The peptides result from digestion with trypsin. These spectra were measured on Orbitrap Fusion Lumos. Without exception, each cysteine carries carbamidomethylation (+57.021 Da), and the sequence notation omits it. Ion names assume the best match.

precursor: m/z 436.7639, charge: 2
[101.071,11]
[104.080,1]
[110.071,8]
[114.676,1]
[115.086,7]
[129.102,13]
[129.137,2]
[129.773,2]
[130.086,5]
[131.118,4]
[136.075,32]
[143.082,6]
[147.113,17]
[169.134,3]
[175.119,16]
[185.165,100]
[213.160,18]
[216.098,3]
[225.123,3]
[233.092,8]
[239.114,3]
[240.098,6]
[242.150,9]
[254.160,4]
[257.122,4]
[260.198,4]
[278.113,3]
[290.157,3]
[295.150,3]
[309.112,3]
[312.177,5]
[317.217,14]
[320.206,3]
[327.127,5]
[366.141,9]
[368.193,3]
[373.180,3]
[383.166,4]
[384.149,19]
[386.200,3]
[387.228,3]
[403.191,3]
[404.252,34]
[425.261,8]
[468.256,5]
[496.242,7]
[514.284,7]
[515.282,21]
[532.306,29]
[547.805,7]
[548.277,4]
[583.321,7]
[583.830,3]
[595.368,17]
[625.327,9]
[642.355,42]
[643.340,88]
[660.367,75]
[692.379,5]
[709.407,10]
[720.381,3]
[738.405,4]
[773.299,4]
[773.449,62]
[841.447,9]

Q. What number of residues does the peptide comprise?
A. It contains 8 residues.

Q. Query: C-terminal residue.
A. Residue: lysine (K).

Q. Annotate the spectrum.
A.
y1	147.113
y2	260.198
y3	317.217
y4	404.252
y5	532.306
y6	660.367
y7	773.449
y7^2	387.228
b2	213.160
y1-18	129.102
y1-17	130.086
y5-17	515.282
y6-18	642.355
y6-17	643.340
a2	185.165
QS internal	216.098
LQ internal	242.150
QQ internal	257.122
QSGL internal	386.200
Imm-Q	101.071

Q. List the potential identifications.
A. VLQQSGLK
Certainty: 0.99

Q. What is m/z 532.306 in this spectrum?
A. The signal at m/z 532.306 corresponds to y5, namely the last 5 residues (QSGLK), charge 1+.